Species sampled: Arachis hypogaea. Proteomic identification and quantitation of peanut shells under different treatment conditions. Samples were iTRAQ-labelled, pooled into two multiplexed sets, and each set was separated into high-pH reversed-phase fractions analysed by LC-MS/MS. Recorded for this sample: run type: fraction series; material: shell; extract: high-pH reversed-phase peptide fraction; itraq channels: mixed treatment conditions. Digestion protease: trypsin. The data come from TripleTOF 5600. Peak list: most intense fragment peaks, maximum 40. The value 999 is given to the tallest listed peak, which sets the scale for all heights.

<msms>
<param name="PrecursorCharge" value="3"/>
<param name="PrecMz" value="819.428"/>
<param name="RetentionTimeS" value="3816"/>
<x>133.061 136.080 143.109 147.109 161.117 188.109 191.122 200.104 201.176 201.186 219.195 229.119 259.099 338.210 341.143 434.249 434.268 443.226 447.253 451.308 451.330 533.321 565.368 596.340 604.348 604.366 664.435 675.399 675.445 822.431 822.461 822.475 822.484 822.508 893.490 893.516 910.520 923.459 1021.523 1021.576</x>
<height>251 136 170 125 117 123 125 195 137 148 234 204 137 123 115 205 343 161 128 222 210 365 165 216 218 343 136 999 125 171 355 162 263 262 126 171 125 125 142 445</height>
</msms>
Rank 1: (itraq8)-EVAAFAQFGSDLDAATQALLN
Confidence in the match: fairly confident
Alternative assignments: none in contention
Share of listed intensity explained: 39%; Backbone bonds with an ion: 8 of 20
Ion assignments:
m/z 133.061: y1
m/z 434.249: b1
m/z 533.321: b2
m/z 604.366: b3
m/z 675.399: b4
m/z 822.461: b5
m/z 893.516: b6
m/z 1021.576: b7
m/z 229.119: y2-17